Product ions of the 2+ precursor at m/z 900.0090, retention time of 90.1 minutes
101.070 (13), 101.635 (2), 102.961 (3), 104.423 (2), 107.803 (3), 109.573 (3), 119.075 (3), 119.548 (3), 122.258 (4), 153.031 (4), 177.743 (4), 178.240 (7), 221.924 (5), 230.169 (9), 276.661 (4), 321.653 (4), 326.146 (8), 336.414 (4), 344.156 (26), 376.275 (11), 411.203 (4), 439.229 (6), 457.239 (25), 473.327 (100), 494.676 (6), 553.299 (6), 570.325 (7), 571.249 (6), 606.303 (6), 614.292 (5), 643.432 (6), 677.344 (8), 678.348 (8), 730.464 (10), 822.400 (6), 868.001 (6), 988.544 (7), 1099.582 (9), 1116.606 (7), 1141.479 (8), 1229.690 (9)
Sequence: NTQIIIQEESGIPK[+229.1629], probability 99%
Modifications: a TMT 6/10/11-plex tag on K14 | Elemental formula: C76[13C]4H136N19[15N]O26 | Explained intensity: 69% | Backbone bonds with an ion: 9 of 13 | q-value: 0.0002 | Neutral mass: 1798.003 Da | Residues whose order the peaks leave open: N1-Q3, G11-I12
Fragment matches: 376.275 y1; 473.327 y2; 643.432 y4; 730.464 y5; 988.544 y7; 1116.606 y8; 1229.690 y9; 344.156 b3; 457.239 b4; 570.325 b5; 1099.582 y8-NH3; 326.146 b3-H2O; 439.229 b4-H2O; 553.299 b5-NH3; 101.070 Imm-Q; 230.169 intact tag

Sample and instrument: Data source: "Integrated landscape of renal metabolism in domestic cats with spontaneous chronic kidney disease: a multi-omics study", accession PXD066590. The analysed material came from Felis catus. Experimental condition: material: kidney cortex. Enzyme used for proteolysis: trypsin. Spectrometer: Orbitrap Fusion Lumos.